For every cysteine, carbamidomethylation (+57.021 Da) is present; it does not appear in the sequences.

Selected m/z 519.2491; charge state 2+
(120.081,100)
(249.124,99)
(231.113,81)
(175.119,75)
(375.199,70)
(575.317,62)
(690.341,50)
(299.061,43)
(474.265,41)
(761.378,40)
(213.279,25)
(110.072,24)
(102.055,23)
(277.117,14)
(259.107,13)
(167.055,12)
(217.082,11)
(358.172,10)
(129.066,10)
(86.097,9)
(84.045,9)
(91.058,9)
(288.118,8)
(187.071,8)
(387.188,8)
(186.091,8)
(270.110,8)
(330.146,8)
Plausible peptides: {"EFADTVAER": "99%"}
PTMs: none
Elemental formula: C44H68N12O17
Calculated monoisotopic mass: 1036.4825 Da
Matched intensity: 75%
Bond coverage: 6 of 8
Observed mass: 1036.484 Da
Residues whose order the peaks leave open: E1-F2, A7-E8
What each peak is:
84.045 → immonium E-H2O
102.055 → a1
120.081 → immonium F
175.119 → y1
187.071 → internal-AD
217.082 → internal-DT
249.124 → a2
259.107 → b2-H2O
270.110 → internal-ADT-H2O
277.117 → b2
288.118 → internal-ADT
330.146 → b3-H2O
358.172 → y3-NH3
375.199 → y3
387.188 → internal-ADTV
474.265 → y4
575.317 → y5
690.341 → y6
761.378 → y7

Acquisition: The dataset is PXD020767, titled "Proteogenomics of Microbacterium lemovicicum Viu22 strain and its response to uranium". The sample material stems from Microbacterium sp. LEw-1055. Proteins separated by SDS-PAGE, bands sliced and digested with trypsin; peptides analysed by nanoLC-MS/MS on a Q Exactive HF with a 180-min gradient. Experimental condition: strain: Viu22. Peptides were generated by digestion with trypsin. Data acquired on Q Exactive HF.